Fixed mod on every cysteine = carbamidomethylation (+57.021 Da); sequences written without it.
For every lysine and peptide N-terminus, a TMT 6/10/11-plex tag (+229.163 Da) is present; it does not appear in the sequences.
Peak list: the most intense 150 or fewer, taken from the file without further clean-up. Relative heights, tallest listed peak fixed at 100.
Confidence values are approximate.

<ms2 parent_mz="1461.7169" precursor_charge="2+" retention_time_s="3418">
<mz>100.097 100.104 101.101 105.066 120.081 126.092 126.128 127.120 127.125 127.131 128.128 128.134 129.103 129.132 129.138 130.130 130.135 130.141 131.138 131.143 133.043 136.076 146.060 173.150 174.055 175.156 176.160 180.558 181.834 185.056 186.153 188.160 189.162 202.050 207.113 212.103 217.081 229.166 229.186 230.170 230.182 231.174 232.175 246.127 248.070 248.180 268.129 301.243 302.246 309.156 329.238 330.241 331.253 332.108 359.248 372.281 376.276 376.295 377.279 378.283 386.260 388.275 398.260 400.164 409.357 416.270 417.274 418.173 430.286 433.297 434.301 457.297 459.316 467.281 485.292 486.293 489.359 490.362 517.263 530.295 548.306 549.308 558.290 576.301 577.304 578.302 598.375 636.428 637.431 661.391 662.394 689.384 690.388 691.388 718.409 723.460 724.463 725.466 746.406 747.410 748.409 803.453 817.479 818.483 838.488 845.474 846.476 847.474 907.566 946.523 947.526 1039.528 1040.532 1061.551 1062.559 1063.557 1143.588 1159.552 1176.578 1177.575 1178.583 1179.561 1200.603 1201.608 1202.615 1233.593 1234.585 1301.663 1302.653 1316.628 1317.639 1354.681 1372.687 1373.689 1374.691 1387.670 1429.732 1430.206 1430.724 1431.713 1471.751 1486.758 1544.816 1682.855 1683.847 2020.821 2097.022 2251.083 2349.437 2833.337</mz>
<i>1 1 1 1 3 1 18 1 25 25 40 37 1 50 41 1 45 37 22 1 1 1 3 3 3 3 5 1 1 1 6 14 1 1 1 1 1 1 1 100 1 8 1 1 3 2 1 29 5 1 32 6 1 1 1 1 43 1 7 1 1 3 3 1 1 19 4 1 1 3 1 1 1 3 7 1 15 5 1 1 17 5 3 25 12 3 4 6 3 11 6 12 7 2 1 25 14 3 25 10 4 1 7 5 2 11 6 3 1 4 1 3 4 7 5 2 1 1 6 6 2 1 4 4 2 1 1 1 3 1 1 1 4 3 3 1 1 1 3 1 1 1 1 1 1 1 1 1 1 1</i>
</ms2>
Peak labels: 376.276 [y1 +K] | 489.359 [y2 +L] | 636.428 [y3 +F] | 723.460 [y4 +S] | 838.488 [y5 +D] | 1143.588 [y7 +SW(+31.99)] | 1200.603 [y8 +G] | 1301.663 [y9 +T] | 1372.687 [y10 +A] | 1471.751 [y11 +V] | 329.238 [b1 +V] | 416.270 [b2 +S] | 576.301 [b3 +C] | 689.384 [b4 +L] | 746.406 [b5 +G] | 845.474 [b6 +V] | 946.523 [b7 +T] | 1061.551 [b8 +D] | 1176.578 [b9 +D] | 1233.593 [b10 +G] | 359.248 [y1-NH3] | 1039.528 [y6-NH3] | 1354.681 [y10-H2O] | 1682.855 [y14-CH4SO] | 398.260 [b2-H2O] | 558.290 [b3-H2O] | 1316.628 [b11-CH4SO] | 1387.670 [b12-CH4SO] | 301.243 [a1] | 388.275 [a2] | 548.306 [a3] | 661.391 [a4] | 718.409 [a5] | 817.479 [a6] | 217.081 [int TD] | 248.070 [int SC] | 332.108 [int TDD] | 418.173 [int SCLG] | 120.081 [Imm-F] | 133.043 [Imm-C(cam)] | 230.170 [intact tag] | 126.128 [reporter] | 127.120 [reporter] | 127.125 [reporter] | 127.131 [reporter] | 128.128 [reporter] | 128.134 [reporter] | 129.132 [reporter] | 129.138 [reporter] | 130.130 [reporter] | 130.135 [reporter] | 130.141 [reporter] | 131.138 [reporter] | 131.143 [reporter] | 231.174 [intact tag+i] | 232.175 [intact tag+2i] | 302.246 [a1+i] | 330.241 [b1+i] | 377.279 [y1+i] | 378.283 [y1+2i] | 417.274 [b2+i] | 490.362 [y2+i] | 549.308 [a3+i] | 577.304 [b3+i] | 637.431 [y3+i] | 662.394 [a4+i] | 690.388 [b4+i] | 691.388 [b4+2i] | 724.463 [y4+i] | 725.466 [y4+2i] | 747.410 [b5+i] | 748.409 [b5+2i] | 818.483 [a6+i] | 846.476 [b6+i] | 847.474 [b6+2i] | 947.526 [b7+i] | 1062.559 [b8+i] | 1063.557 [b8+2i] | 1177.575 [b9+i] | 1178.583 [b9+2i] | 1201.608 [y8+i] | 1202.615 [y8+2i] | 1317.639 [b11-CH4SO+i] | 1373.689 [y10+i] | 1374.691 [y10+2i] | 1683.847 [y14-CH4SO+i]
Top hit: VSCLGVTDDGM(+15.99)AVATGSW(+31.99)DSFLK [90%]
PTMs: oxidation on M11 and dioxidation on W18; Elemental formula: C120[13C]8H202N28[15N]2O43S2; Explained intensity: 89%; Cleavages seen: 20 of 22; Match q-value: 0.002; Measured neutral mass: 2921.419 Da; Order not shown by the fragments: M11-A12, S17-W18

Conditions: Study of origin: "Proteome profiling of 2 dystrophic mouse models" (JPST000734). Biological source: Mus musculus. Conditions of this sample: strain: C57BL/6 background; material: tibialis anterior muscle; health: mixed: healthy and Duchenne muscular dystrophy models; time: 16 weeks of age; multiplexed genotypes: wild type, mdx, mdx52 (3 mice each); fraction: IEF fraction 12. Digest: trypsin. Mass spectrometer: Q Exactive. Fragmentation method: HCD.